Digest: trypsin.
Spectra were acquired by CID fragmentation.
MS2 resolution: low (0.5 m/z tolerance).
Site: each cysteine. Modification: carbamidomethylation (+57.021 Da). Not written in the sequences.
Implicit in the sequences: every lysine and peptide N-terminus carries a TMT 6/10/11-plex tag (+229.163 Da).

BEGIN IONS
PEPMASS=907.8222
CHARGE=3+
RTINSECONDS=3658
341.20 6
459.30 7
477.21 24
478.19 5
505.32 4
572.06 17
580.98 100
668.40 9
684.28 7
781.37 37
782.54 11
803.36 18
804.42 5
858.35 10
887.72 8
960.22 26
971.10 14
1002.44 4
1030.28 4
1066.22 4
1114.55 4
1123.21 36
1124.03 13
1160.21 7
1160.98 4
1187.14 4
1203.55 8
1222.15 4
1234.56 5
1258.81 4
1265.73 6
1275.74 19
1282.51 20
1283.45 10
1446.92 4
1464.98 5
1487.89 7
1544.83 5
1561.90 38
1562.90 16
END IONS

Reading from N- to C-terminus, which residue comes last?
R (arginine).

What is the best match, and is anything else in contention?
  SSTYLPENILVDKPNDQSSR [almost certain]

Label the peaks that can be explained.
477.21 [y4], 803.36 [y7 +PND], 580.98 [y8(2+) +K], 1275.74 [y9 +D], 1487.89 [y11 +LV], 858.35 [y13(2+) +NI], 971.10 [y15(2+) +PE], 1203.55 [y19(2+)], 505.32 [b3 +SST], 668.40 [b4 +Y], 1234.56 [b9], 1446.92 [b11 +LV], 1561.90 [b12 +D], 960.22 [b13(2+) +K], 1123.21 [b16(2+) +PND], 1187.14 [b17(2+) +Q], 1544.83 [b12-NH3], 781.37 [b5 or b12(2+)], 478.19 [y4 iso1], 804.42 [y7 iso1], 1562.90 [b12 iso1]

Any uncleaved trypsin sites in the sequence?
Zero.

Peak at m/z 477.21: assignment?
The peak at m/z 477.21 is the ion y4, which here means the last 4 residues (QSSR), charge 1+.

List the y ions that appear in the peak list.
y4, y7, y8, y9, y11, y13, y15 and y19.